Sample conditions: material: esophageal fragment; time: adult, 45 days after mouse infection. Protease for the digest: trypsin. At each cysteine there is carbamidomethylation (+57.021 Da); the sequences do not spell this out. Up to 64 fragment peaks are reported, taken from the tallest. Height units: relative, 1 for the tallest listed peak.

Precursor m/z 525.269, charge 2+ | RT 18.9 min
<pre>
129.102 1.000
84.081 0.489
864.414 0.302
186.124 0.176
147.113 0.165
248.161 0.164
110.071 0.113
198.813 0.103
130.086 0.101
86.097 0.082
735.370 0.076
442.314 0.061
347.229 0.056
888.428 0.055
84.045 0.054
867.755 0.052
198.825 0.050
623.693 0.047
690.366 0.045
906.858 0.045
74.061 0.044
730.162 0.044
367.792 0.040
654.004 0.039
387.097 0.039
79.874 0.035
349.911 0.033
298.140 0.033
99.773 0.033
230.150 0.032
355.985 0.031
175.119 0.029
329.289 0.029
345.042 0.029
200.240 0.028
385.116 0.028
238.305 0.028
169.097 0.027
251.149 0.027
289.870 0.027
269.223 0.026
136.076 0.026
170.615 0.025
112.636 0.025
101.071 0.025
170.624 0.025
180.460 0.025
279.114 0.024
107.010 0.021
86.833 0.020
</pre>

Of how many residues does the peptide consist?
Peptide length = 9 residues.

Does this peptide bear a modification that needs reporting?
No modifications to list.

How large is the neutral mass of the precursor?
1048.523 Da, obtained as 2 × (m/z − 1.00728).

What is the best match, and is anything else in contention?
- GKEDCLVTK (prob. 99%)

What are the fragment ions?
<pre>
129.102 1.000 y1-18
84.081 0.489 K-17 immonium
864.414 0.302 y7
186.124 0.176 b2
147.113 0.165 y1
248.161 0.164 y2
110.071 0.113 unassigned
198.813 0.103 unassigned
130.086 0.101 y1-17
86.097 0.082 L/I immonium
735.370 0.076 y6
442.314 0.061 unassigned
347.229 0.056 y3
888.428 0.055 unassigned
84.045 0.054 E-18 immonium
867.755 0.052 unassigned
198.825 0.050 unassigned
623.693 0.047 unassigned
690.366 0.045 unassigned
906.858 0.045 unassigned
74.061 0.044 T immonium
730.162 0.044 unassigned
367.792 0.040 unassigned
654.004 0.039 unassigned
387.097 0.039 unassigned
79.874 0.035 unassigned
349.911 0.033 unassigned
298.140 0.033 b3-17
99.773 0.033 unassigned
230.150 0.032 y2-18
355.985 0.031 unassigned
175.119 0.029 unassigned
329.289 0.029 unassigned
345.042 0.029 unassigned
200.240 0.028 unassigned
385.116 0.028 unassigned
238.305 0.028 unassigned
169.097 0.027 b2-17
251.149 0.027 unassigned
289.870 0.027 unassigned
269.223 0.026 unassigned
136.076 0.026 unassigned
170.615 0.025 unassigned
112.636 0.025 unassigned
101.071 0.025 unassigned
170.624 0.025 unassigned
180.460 0.025 unassigned
279.114 0.024 unassigned
107.010 0.021 unassigned
86.833 0.020 unassigned
</pre>

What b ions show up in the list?
b2.

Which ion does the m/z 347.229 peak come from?
m/z 347.229, ion y3, the last 3 residues (VTK), charge 1+.

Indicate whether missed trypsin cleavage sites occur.
The count is 1, after K2.

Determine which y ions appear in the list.
y1, y2, y3, y6 and y7.